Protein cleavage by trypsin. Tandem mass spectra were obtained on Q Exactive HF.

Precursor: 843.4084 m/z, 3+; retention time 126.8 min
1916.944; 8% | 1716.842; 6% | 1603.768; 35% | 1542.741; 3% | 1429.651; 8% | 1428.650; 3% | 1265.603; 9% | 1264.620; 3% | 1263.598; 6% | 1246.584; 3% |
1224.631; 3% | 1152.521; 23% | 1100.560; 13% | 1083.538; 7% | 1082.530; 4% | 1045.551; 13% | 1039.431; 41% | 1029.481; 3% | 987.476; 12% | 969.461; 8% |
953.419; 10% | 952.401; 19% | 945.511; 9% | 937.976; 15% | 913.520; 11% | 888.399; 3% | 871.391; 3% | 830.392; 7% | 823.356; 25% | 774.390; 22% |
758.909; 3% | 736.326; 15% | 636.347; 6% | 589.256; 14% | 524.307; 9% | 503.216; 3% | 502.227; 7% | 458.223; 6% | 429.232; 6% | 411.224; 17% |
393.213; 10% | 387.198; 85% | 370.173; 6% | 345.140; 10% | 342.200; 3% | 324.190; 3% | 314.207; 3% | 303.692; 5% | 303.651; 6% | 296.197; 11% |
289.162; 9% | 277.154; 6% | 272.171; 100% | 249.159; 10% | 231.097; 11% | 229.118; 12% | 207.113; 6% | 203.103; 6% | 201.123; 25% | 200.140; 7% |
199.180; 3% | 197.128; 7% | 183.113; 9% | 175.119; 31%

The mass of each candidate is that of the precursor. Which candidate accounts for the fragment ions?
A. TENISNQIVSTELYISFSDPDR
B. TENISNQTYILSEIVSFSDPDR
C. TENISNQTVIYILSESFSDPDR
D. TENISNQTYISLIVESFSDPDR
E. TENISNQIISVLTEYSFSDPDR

Answer: C, TENISNQTVIYILSESFSDPDR.

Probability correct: 99%
Peak annotations: 175.12 [y1], 387.20 [y3], 502.23 [y4], 589.26 [y5], 736.33 [y6], 823.36 [y7], 952.40 [y8], 1039.43 [y9], 1152.52 [y10], 1265.60 [y11], 1428.65 [y12], 231.10 [b2], 345.14 [b3], 458.22 [b4], 888.40 [b8], 987.48 [b9], 1100.56 [b10], 370.17 [y3-17], 871.39 [b8-17], 969.46 [b9-18], 1082.53 [b10-18], 1083.54 [b10-17], 1246.58 [b11-17], 203.10 [a2], 183.11 [internal IS-18], 201.12 [internal IS], 249.16 [internal IY-28], 277.15 [internal IY], 296.20 [internal TVI-18], 314.21 [internal TVI]